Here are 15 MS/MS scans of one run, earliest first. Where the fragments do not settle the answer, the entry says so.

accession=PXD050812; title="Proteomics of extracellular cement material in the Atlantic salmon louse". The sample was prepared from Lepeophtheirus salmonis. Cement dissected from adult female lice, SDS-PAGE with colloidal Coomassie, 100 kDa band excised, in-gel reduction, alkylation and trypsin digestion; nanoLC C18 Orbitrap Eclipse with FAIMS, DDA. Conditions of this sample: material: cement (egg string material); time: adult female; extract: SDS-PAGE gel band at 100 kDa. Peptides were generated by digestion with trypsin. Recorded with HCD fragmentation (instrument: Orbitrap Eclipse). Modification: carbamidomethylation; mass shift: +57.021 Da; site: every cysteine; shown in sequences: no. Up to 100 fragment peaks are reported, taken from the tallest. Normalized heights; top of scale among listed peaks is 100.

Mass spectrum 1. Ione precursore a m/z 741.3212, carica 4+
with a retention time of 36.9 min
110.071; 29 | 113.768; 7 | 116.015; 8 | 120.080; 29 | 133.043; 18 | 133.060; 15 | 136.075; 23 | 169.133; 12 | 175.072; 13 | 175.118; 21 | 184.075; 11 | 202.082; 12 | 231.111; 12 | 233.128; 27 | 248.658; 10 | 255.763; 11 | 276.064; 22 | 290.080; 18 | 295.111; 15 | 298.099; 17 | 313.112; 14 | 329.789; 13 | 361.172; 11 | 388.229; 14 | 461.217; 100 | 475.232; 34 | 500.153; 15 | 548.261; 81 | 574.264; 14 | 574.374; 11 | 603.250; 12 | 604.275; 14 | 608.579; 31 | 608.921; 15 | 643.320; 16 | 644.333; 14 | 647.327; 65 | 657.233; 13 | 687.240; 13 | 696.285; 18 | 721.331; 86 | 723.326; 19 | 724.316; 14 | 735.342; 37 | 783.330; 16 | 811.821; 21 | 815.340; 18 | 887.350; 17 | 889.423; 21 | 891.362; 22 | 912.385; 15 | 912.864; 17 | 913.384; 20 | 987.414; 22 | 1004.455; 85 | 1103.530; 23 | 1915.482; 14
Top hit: ECNSPSPAHGGLSCFGNSVDNQVCNVR (0.90)
Molecular formula: C118H184N40O44S3
Bonds covered: 8 of 26
Observed mass: 2961.256 Da
Assigned peaks: immonium H (110.071), immonium F (120.080), immonium C(cam) (133.043), y_1 (175.118), b_2 (290.080), y_3 (388.229), y_4 (548.261), y_5 (647.327), b_6-18 (657.233), y_7 (889.423), y_8 (1004.455), y_9 (1103.530)

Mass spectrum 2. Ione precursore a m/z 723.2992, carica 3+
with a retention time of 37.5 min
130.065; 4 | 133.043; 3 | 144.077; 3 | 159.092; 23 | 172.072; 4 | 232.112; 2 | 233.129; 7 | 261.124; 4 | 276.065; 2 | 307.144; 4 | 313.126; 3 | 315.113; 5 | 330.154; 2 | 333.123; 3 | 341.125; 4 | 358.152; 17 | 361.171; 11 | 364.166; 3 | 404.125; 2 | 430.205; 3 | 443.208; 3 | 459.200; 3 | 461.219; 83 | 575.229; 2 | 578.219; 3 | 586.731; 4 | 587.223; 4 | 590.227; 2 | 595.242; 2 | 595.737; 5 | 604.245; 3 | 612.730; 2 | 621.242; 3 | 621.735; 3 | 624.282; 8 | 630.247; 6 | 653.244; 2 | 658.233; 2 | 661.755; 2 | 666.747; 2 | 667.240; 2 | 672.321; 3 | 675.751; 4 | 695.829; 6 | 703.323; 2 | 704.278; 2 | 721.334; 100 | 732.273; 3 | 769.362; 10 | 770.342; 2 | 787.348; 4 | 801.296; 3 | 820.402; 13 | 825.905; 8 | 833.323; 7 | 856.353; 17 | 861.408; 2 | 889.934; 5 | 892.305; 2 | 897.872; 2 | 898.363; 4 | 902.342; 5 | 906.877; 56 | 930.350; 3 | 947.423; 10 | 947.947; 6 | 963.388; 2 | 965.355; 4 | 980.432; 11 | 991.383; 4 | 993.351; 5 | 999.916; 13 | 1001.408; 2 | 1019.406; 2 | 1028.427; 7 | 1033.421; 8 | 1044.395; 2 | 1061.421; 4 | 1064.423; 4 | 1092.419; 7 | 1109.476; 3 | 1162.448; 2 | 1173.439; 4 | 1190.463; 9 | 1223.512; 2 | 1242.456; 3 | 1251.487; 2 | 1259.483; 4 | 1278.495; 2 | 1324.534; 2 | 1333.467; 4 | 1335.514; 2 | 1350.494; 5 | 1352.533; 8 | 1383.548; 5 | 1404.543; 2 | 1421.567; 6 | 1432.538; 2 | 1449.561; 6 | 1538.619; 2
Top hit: none found
Observed mass: 2166.876 Da
Several fragments fit a peptide of similar m/z: NGWTGRDCNECVPYPGCK [z=3] - b_2 (172.072), y_2 (307.144), b_3 (358.152), y_3 (364.166), b_4 (459.200), y_4 (461.219), y_5 (624.282), b_6 (672.321), y_6 (721.334), b_7 (787.348), y_7 (820.402), y_8 (980.432), b_9 (1061.421), y_9 (1109.476), b_10 (1190.463), y_10 (1223.512), b_11 (1350.494), y_11 (1383.548), b_12 (1449.561)

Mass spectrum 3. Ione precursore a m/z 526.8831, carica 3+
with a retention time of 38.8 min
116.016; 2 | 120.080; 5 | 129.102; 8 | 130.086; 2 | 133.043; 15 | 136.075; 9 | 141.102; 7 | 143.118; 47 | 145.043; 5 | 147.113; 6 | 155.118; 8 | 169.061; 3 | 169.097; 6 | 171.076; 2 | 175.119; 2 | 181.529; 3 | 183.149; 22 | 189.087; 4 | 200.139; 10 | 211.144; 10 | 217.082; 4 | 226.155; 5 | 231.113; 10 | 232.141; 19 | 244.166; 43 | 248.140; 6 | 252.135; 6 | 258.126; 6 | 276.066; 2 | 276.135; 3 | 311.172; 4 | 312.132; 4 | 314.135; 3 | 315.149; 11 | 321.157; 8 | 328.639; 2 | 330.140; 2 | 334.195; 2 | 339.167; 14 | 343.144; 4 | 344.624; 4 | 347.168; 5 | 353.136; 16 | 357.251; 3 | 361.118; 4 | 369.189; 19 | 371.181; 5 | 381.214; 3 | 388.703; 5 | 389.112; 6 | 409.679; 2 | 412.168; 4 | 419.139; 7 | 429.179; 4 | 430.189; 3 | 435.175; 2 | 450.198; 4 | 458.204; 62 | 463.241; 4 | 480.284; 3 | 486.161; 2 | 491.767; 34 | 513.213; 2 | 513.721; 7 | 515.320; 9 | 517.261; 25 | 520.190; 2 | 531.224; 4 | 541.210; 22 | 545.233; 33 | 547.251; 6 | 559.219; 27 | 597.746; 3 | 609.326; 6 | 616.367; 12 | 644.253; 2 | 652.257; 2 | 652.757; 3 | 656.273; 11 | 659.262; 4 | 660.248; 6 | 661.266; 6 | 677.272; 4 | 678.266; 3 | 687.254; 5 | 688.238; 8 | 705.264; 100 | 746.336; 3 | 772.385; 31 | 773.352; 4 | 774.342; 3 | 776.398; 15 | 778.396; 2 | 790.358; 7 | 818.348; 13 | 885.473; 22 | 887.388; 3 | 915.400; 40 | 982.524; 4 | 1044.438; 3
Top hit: none found
Observed mass: 1577.627 Da

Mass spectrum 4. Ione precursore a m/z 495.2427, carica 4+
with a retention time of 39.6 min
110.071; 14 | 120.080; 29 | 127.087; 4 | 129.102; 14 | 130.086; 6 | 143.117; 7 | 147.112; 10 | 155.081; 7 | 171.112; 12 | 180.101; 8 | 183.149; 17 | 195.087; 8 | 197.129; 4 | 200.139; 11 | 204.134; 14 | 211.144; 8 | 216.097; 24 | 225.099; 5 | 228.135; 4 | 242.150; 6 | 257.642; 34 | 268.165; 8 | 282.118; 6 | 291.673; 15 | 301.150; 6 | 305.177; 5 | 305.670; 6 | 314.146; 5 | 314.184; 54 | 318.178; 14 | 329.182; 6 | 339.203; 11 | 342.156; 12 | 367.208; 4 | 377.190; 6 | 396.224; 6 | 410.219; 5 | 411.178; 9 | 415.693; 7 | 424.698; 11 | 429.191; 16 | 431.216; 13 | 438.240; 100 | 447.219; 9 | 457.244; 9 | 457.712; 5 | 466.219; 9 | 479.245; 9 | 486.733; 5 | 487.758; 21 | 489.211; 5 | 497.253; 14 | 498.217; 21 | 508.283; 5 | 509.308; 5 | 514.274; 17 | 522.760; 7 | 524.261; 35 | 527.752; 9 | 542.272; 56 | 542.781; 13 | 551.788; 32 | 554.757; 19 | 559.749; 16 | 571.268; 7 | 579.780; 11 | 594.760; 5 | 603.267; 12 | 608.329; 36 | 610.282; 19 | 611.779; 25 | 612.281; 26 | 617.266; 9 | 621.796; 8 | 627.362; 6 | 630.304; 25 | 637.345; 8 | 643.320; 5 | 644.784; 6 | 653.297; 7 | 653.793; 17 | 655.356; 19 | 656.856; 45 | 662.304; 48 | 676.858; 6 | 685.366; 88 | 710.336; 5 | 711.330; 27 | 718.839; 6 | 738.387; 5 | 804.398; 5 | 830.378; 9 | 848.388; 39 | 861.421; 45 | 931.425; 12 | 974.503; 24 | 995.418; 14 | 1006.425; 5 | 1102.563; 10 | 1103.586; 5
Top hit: FGHSLITNIM(ox)HTYENGK (0.99)
Molecular formula: C87H132N24O27S
Bonds covered: 14 of 16
Observed mass: 1976.942 Da
Assigned peaks: immonium H (110.071), immonium F (120.080), y_1-18 (129.102), y_1-17 (130.086), y_1 (147.112), y_2 (204.134), internal GHS (282.118), y_3-17 (301.150), y_3 (318.178), internal ITN (329.182), b_3 (342.156), b_4-18 (411.178), y_7-18(2+) (415.693), y_7(2+) (424.698), b_4 (429.191), y_4 (447.219), y_8-64(2+) (466.219), precursor-64(4+) (479.245), y_8-18(2+) (489.211), y_8(2+) (498.217), a_5 (514.274), y_9-64(2+) (522.760), b_5-18 (524.261), b_5 (542.272), y_9(2+) (554.757), y_10-64(2+) (579.780), y_10-17(2+) (603.267), y_5 (610.282), y_10(2+) (611.779), y_10(2+) 13C (612.281), a_6 (627.362), y_11-64(2+) (630.304), b_6-18 (637.345), y_11-18(2+) (653.297), y_11-17(2+) (653.793), b_6 (655.356), y_11(2+) (662.304), y_12-17(2+) (710.336), y_6 (711.330), y_12(2+) (718.839), b_7-18 (738.387), y_7-18 (830.378), y_7 (848.388), y_8-64 (931.425), y_8 (995.418)

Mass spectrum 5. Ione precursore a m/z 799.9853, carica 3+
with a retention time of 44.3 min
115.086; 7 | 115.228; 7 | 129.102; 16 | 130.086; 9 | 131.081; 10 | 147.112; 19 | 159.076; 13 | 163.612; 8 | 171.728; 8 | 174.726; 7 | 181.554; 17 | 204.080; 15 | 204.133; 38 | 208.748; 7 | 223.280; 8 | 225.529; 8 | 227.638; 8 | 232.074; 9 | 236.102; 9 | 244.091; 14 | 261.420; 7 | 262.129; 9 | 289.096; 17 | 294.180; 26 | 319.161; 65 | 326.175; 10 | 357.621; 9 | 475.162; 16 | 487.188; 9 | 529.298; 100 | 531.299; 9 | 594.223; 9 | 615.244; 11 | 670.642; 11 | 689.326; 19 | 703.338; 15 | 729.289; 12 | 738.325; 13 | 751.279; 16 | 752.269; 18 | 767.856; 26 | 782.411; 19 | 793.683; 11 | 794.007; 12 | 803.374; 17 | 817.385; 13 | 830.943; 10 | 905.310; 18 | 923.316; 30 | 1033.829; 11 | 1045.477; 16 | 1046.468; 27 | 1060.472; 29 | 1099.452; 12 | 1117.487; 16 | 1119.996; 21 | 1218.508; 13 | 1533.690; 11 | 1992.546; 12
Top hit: no peptide assigned
Observed mass: 2396.934 Da

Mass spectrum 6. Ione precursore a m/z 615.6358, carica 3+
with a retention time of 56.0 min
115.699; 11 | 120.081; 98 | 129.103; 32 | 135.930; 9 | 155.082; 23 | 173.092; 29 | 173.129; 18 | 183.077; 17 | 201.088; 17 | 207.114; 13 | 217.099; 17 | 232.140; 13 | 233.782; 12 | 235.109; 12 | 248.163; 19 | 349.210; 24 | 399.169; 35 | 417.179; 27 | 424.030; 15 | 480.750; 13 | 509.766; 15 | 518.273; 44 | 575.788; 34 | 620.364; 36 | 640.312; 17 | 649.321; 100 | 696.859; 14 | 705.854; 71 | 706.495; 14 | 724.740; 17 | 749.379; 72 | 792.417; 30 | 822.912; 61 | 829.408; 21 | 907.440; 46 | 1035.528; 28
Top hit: unidentified
Observed mass: 1843.886 Da

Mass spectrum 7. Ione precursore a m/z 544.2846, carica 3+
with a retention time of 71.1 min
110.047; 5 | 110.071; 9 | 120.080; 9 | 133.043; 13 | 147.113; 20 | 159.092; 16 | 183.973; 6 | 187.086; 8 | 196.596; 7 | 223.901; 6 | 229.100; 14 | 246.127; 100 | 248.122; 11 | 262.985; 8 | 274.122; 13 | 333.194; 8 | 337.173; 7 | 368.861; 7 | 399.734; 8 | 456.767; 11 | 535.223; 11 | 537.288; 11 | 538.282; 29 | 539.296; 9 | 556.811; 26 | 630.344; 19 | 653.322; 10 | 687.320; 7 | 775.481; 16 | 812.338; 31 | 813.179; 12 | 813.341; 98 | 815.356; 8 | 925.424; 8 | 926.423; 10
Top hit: QGWFAEHMLITGIK (0.80)
Observed mass: 1629.832 Da
Assigned peaks: immonium H (110.071), immonium F (120.080), y_1 (147.113), immonium W (159.092), y_8(2+) (456.767), precursor-18(3+) (538.282), y_10(2+) (556.811), y_11(2+) (630.344), y_7 (775.481)

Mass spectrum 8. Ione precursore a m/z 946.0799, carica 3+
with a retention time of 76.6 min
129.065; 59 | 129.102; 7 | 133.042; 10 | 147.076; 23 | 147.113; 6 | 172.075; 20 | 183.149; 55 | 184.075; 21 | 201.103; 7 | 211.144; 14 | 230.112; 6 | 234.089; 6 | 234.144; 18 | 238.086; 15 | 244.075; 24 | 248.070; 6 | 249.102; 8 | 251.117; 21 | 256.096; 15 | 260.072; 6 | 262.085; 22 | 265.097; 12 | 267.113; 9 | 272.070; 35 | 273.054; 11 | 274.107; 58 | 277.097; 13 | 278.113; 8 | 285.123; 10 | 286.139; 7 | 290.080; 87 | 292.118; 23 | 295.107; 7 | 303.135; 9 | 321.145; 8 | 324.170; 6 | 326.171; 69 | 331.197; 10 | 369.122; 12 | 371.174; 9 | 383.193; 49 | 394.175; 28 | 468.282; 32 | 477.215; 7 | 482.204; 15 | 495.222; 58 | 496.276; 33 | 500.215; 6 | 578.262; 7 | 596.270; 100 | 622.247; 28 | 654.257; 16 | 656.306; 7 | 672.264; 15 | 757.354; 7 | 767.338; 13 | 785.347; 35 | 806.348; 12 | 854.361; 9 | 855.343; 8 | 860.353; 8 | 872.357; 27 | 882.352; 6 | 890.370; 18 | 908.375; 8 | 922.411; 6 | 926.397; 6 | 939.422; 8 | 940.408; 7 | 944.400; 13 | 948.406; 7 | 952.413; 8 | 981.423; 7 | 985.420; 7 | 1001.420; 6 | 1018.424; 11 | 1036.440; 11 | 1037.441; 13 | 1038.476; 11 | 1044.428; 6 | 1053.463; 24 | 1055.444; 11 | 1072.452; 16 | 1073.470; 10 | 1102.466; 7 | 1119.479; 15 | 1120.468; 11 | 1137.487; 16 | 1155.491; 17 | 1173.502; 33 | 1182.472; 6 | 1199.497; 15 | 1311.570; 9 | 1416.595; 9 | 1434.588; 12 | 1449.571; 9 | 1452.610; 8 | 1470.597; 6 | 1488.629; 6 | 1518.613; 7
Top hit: unassigned
Observed mass: 2835.218 Da

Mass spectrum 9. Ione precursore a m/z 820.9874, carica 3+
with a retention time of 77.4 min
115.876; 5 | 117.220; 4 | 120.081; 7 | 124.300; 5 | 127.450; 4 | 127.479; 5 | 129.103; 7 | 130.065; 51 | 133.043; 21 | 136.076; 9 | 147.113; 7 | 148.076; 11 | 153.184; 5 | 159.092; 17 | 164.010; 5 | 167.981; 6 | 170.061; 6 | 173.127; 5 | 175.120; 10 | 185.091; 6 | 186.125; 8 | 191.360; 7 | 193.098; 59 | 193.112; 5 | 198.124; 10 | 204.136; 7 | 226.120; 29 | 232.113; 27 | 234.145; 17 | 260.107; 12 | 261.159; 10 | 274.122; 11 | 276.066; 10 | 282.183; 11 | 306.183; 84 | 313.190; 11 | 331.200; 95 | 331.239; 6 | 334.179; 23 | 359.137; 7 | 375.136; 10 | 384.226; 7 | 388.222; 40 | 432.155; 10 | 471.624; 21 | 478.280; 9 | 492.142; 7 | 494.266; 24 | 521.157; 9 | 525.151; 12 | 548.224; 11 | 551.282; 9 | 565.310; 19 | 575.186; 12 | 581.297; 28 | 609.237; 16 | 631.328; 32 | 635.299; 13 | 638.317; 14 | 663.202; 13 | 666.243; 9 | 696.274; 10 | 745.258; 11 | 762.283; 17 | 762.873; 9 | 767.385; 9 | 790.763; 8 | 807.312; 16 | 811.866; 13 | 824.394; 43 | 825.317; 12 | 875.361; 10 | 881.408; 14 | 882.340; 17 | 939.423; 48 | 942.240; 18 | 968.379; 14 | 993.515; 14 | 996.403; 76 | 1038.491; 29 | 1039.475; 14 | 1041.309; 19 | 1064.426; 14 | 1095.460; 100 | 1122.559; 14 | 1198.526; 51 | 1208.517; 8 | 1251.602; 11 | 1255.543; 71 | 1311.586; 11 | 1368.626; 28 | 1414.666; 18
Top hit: no peptide assigned
Observed mass: 2459.940 Da

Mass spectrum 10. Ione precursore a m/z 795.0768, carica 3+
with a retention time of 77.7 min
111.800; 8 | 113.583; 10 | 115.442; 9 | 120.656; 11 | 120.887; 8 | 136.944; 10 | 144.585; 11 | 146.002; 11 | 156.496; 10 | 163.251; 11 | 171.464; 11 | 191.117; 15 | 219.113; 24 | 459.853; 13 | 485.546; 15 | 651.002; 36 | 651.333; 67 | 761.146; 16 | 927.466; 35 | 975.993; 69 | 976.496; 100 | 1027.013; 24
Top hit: AFITPPGSDTFHHVTLMLSGVR (0.60)
Observed mass: 2382.209 Da
Assigned peaks: a_2 (191.117), b_2 (219.113), y_17(2+) (927.466), y_18(2+) (975.993), y_18(2+) 13C (976.496), b_19(2+) (1027.013)

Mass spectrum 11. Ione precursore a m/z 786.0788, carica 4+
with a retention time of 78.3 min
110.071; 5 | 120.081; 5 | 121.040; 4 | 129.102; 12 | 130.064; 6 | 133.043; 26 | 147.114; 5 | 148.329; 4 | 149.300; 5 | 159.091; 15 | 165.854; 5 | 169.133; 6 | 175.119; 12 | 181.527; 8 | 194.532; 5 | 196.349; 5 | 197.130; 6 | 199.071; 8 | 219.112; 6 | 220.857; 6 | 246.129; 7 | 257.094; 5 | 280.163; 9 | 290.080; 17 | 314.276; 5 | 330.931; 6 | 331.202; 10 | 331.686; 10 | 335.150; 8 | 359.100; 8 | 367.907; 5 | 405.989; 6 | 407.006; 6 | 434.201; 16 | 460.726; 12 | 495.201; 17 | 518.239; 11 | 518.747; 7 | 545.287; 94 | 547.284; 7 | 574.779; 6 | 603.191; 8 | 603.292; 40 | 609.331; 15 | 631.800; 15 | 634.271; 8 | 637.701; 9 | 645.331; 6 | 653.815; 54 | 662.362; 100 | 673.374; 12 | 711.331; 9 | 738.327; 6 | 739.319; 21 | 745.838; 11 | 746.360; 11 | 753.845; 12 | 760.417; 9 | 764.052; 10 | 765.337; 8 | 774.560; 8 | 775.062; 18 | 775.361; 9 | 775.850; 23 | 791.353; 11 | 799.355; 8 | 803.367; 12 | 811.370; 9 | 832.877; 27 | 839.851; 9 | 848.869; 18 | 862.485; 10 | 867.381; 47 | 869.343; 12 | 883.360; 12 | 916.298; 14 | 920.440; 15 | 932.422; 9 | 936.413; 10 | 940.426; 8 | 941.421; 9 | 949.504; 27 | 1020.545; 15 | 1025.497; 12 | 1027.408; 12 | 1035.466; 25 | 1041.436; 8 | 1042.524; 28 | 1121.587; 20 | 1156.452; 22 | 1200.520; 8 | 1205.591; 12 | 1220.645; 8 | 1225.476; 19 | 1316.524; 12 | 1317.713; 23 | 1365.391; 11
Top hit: unidentified
Observed mass: 3140.286 Da

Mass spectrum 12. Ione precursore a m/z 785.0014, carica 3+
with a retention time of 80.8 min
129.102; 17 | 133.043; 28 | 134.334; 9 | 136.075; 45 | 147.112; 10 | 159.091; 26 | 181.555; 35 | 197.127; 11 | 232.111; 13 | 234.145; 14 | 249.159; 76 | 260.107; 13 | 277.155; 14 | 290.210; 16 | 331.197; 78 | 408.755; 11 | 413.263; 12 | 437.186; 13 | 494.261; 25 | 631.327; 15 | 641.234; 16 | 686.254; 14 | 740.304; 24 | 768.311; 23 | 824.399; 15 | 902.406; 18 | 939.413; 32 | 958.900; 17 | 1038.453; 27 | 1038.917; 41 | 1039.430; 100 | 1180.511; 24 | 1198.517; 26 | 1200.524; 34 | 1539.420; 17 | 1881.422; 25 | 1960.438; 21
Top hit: none found
Observed mass: 2351.982 Da
Several fragments fit a peptide of similar m/z: YICDSEGNVICVDGWSYPSK [z=3] - y_1 (147.112), y_2 (234.145), b_2 (277.155), y_3 (331.197), b_3 (437.186), y_4 (494.261), y_7 (824.399), y_10 (1198.517)

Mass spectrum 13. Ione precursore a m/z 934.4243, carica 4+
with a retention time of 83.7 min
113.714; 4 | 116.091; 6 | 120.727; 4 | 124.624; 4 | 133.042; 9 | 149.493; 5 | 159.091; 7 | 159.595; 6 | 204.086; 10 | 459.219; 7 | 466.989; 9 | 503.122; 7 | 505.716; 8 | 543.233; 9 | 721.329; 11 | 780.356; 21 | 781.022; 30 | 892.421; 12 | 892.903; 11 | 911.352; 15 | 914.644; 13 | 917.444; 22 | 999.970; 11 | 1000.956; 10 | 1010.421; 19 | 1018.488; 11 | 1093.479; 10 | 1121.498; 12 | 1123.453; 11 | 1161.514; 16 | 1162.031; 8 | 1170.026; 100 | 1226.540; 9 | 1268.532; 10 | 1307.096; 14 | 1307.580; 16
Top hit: YTCDSIGNVICLPGWSQPEHLCETPVCSIEGR (0.90)
Molecular formula: C158H244N44O53S4
Bonds covered: 10 of 31
Observed mass: 3733.668 Da
Assigned peaks: immonium C(cam) (133.042), immonium W (159.091), y_6 (721.329), y_20(3+) (780.356), y_15(2+) (892.421), b_8 (911.352), y_8 (917.444), y_17(2+) (999.970), b_9 (1010.421), y_9 (1018.488), y_19(2+) (1121.498), y_20-17(2+) (1161.514), y_20(2+) (1170.026), y_11 (1307.580)

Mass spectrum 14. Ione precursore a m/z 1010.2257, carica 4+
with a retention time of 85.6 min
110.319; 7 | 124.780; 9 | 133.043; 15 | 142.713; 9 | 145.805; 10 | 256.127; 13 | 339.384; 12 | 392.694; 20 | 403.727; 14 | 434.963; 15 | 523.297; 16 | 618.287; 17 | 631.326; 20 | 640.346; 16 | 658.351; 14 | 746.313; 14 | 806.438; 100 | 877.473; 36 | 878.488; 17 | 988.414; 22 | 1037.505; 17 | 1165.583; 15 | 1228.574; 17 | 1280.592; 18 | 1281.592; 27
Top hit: IGLLTCPPIYNGEGCPTGPAVCTTDLDQCAPSTFNLK (0.60)
Observed mass: 4036.874 Da
Assigned peaks: immonium C(cam) (133.043), internal PTG (256.127), y_7(2+) (403.727), b_6-18 (640.346), b_6 (658.351), y_7 (806.438), y_8 (877.473), y_9 (1037.505), y_11 (1280.592), y_11 13C (1281.592)

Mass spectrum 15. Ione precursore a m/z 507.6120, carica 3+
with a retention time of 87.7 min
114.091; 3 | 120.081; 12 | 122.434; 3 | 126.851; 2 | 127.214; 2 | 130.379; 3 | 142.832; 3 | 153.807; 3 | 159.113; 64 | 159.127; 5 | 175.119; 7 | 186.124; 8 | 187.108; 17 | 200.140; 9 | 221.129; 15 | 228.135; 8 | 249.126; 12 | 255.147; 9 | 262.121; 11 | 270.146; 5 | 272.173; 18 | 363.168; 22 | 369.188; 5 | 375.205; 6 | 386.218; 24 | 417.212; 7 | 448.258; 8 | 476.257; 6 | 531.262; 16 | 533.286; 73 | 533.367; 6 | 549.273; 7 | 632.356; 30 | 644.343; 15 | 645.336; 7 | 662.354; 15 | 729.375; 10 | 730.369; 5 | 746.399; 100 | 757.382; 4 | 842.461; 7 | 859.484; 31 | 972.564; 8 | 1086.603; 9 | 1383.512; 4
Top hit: SVTFNILNVFNPR (0.99)
Molecular formula: C70H109N19O19
Bonds covered: 10 of 12
Protein's organism: Lepeophtheirus salmonis
Observed mass: 1519.814 Da
Assigned peaks: immonium F (120.081), a_2 (159.113), y_1 (175.119), b_2 (187.108), internal NI-28 (200.140), internal TF-28 (221.129), internal NI (228.135), internal TF (249.126), y_2-17 (255.147), internal FN (262.121), b_3-18 (270.146), y_2 (272.173), internal TFN (363.168), y_3-17 (369.188), internal FNI (375.205), y_3 (386.218), b_4-18 (417.212), b_5-18 (531.262), y_4 (533.286), b_5 (549.273), y_5 (632.356), b_6-18 (644.343), b_6-17 (645.336), b_6 (662.354), y_6-17 (729.375), y_6 (746.399), y_7-17 (842.461), y_7 (859.484), y_8 (972.564), y_9 (1086.603)